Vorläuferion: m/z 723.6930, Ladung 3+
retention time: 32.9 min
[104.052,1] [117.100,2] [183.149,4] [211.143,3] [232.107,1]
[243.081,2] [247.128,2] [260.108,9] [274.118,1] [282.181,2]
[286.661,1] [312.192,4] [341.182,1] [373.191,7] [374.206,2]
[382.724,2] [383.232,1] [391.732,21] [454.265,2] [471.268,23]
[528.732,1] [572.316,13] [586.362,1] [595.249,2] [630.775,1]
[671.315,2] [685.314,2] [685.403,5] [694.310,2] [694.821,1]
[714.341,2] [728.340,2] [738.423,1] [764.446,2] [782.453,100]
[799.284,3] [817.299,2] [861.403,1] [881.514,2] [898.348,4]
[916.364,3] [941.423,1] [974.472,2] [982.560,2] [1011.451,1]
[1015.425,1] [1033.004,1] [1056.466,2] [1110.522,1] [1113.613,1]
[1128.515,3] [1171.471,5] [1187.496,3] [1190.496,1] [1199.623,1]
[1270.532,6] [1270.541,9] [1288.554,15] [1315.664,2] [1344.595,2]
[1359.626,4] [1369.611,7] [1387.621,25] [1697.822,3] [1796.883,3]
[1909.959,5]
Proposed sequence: VC(cam)LVGMGHSDMTVPLTPAAGR - 0.99
Mods: carbamidomethylation on C2; Precursor error: +1.4 ppm; Explained intensity: 82%; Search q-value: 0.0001; Neutral mass: 2168.057 Da; Residues the ladder does not order: V1-C2, G5-H8, P17-R21
Fragment assignments:
104.052 → imm. M
183.149 → PL-CO internal
211.143 → PL internal
232.107 → a2+
260.108 → b2+
286.661 → y6++
312.192 → PLT internal
341.182 → TPAA internal
373.191 → b3+
382.724 → y8-H2O++
383.232 → LTPA internal
391.732 → y8++
471.268 → y5+
528.732 → b10++
572.316 → y6+
685.314 → b13-H2O++
685.403 → y7+
694.310 → b13++
764.446 → y8-H2O+
782.453 → y8+
881.514 → y9+
941.423 → b9+
982.560 → y10+
1056.466 → b10+
1113.613 → y11+
1187.496 → b11+
1270.541 → b12-H2O+
1288.554 → b12+
1315.664 → y13+
1359.626 → a13+
1369.611 → b13-H2O+
1387.621 → b13+
1697.822 → y17+
1796.883 → y18+
1909.959 → y19+

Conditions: The origin of the sample is Actinidia chinensis. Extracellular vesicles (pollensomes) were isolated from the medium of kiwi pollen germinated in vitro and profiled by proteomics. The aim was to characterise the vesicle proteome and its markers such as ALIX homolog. Conditions of this sample: material: extracellular vesicles from pollen; treatment: germinated pollen; medium: germination medium (10% sucrose, boric acid, calcium nitrate). Peptides were produced with trypsin as the protease. The mass spectrometer was TripleTOF 6600.